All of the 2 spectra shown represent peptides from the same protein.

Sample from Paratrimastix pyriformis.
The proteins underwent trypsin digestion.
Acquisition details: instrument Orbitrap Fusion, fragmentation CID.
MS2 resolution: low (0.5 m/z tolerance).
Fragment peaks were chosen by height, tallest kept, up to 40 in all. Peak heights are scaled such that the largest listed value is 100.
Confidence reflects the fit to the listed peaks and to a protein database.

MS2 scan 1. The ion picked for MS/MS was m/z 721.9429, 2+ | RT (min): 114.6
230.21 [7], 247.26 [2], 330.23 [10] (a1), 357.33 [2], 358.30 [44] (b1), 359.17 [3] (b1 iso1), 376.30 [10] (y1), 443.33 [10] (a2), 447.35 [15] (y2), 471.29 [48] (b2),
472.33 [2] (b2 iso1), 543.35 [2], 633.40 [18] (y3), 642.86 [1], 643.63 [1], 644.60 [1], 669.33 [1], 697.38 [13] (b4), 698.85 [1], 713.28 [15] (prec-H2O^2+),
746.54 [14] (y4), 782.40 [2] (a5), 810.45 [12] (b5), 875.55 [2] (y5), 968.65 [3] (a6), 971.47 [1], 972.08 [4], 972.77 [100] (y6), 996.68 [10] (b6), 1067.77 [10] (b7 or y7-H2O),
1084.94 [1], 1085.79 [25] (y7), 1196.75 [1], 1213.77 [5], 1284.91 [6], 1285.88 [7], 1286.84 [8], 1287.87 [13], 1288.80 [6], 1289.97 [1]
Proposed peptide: (+229.16)-QLPELWAK(+229.16) - near certain, 99%

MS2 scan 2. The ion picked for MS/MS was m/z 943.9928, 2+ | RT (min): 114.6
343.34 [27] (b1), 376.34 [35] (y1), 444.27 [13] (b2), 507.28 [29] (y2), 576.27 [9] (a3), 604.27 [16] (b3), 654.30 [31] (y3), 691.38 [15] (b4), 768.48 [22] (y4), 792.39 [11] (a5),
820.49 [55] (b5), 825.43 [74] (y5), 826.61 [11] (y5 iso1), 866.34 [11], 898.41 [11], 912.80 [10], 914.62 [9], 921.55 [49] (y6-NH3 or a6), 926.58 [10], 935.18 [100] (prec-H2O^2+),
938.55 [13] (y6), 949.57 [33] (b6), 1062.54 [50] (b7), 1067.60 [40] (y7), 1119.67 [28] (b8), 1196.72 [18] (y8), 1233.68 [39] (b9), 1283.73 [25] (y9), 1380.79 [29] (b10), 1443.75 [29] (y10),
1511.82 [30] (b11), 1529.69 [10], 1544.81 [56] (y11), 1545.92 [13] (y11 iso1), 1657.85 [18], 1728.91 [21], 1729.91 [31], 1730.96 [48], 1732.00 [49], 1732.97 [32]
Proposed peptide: (+229.16)-LTC(+57.02)SEELGNFMK(+229.16) - near certain, 99%

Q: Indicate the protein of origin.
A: Clathrin heavy chain (PAPYR_10260, A0ABQ8U846).